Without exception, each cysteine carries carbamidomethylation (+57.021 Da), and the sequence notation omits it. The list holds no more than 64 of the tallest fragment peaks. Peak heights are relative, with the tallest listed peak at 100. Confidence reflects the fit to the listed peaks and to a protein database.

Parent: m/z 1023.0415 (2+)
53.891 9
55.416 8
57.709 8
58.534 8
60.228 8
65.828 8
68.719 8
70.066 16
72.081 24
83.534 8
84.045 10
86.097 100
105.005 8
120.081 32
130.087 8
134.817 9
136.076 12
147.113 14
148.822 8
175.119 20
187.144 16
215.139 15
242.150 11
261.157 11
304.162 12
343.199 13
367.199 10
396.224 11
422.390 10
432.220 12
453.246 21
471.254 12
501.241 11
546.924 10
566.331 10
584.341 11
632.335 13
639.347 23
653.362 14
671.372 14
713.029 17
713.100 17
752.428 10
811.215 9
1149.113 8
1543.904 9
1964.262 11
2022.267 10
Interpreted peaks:
m/z 175.119: y1 +R
m/z 304.162: y2 +E
m/z 432.220: y3 +Q
m/z 632.335: y5 +SL
m/z 343.199: b4
m/z 471.254: b6 +AG
m/z 584.341: b7 +L
m/z 671.372: b8 +S
m/z 396.224: b5-H2O
m/z 453.246: b6-H2O
m/z 566.331: b7-H2O
m/z 653.362: b8-H2O
m/z 752.428: b9-H2O
m/z 242.150: int. LQ
m/z 72.081: Imm-V
m/z 84.045: Imm-E-H2O
m/z 86.097: Imm-L/I
Potential peptides: {"AALSAGLSVIACIGESLQER": 0.90}
Theoretical neutral mass: 2044.0623 Da | Share of listed intensity explained: 47% | Backbone bonds with an ion: 8 of 19 | Protein's organism: Cryptococcus neoformans | Measured neutral mass: 2044.068 Da | Order not shown by the fragments: A1-S4, A5-G6, V9-E15, S16-L17

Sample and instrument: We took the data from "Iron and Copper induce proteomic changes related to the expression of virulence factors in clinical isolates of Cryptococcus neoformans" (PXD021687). This one is from Cryptococcus neoformans VNI. Experimental condition: strain: clinical isolate 2807 (VNI); material: cytoplasmic protein extract of yeast cells; medium: minimal medium. The protein sample was treated with trypsin for digestion. Tandem mass spectra were obtained on Q Exactive HF.